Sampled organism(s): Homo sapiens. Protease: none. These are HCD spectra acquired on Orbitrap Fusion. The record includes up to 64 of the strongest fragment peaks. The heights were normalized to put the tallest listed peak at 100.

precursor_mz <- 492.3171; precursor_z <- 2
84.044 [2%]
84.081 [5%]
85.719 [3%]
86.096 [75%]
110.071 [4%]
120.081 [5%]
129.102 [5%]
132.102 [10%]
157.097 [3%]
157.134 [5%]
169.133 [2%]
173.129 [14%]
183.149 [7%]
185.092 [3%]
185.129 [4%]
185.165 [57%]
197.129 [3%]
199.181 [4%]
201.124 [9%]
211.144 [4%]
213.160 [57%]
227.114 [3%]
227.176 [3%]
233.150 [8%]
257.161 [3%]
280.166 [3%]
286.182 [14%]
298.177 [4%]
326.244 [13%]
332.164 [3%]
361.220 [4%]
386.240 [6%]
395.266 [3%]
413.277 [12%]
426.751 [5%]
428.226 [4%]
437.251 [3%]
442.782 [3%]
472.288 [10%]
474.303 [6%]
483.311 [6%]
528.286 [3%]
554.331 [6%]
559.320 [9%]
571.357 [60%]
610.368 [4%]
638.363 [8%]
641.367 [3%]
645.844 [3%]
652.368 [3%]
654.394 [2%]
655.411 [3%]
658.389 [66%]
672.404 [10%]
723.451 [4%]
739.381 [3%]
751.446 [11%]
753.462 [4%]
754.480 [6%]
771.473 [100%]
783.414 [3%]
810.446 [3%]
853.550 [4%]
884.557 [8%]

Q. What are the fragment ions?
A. y7 = 771.47, imm(L/I) = 86.10, y6 = 658.39, y5 = 571.36, a2 = 185.17, b2 = 213.16, y5 2+ = 286.18, LS-CO internal = 173.13, b3 = 326.24, b4 = 413.28, LS internal = 201.12, y8 = 884.56, PL-CO internal = 183.15, precursor-H2O 2+ = 483.31, y7 2+ = 386.24, y4 = 474.30, y5-NH3 = 554.33, LL-CO internal = 199.18, y3 = 361.22, y7-H2O = 753.46, LSP internal = 298.18, PL internal = 211.14, y6-NH3 = 641.37, LL internal = 227.18, LSP-H2O internal = 280.17, SP-CO internal = 157.10, b4-H2O = 395.27, y2-NH3 = 257.16, SP internal = 185.09, y8 2+ = 442.78

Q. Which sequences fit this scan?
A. VLLSPLSRV (high)

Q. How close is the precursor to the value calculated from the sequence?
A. m/z (calc) = 492.3160; error = +2.2 ppm.

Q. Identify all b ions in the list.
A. b2, b3 and b4.